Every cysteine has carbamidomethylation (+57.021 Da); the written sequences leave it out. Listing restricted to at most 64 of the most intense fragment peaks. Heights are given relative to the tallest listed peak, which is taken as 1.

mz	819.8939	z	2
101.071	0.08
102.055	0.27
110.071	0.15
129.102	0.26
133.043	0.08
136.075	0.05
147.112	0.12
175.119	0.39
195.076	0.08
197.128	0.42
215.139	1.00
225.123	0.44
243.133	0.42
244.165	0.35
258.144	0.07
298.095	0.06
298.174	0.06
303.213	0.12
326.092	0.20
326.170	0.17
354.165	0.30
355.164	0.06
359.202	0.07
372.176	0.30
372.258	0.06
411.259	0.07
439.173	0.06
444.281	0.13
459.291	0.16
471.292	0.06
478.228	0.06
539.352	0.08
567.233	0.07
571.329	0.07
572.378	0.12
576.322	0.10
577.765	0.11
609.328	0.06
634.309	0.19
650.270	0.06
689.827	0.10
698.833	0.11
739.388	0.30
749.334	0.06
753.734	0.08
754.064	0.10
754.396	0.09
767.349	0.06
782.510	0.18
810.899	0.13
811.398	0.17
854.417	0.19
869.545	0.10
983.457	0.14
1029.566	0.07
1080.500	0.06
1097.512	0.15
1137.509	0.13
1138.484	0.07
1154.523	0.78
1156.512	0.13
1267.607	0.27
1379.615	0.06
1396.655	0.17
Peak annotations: a1+ at 102.055, Imm-C(cam) at 133.043, Imm-Y at 136.075, y1+ at 175.119, a2+ at 215.139, b2-H2O+ at 225.123, b2+ at 243.133, y2+ at 303.213, b3-H2O+ at 354.165, b3+ at 372.176, y4+ at 576.322, y9++ at 577.765, y10++ at 634.309, y11-H2O++ at 689.827, y11++ at 698.833, y5+ at 739.388, b7-H2O+ at 767.349, y6+ at 854.417, y7+ at 983.457, y8+ at 1097.512, y9-NH3+ at 1137.509, y9+ at 1154.523, y10+ at 1267.607, y11-NH3+ at 1379.615, y11+ at 1396.655
Sequences that fit:
* EIELGNEDYCIKR, 0.99
Molecular formula: C69H111N19O25S; Precursor error: +0.8 ppm; Intensity explained: 58%; Backbone bonds with an ion: 10 of 12

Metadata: Biological source: Homo sapiens. Sample conditions: run type: fraction series; strain: MHCC97H; material: cells; health: hepatocellular carcinoma; method: Q Exactive, data-dependent LC-MS/MS. Dissociation method: HCD.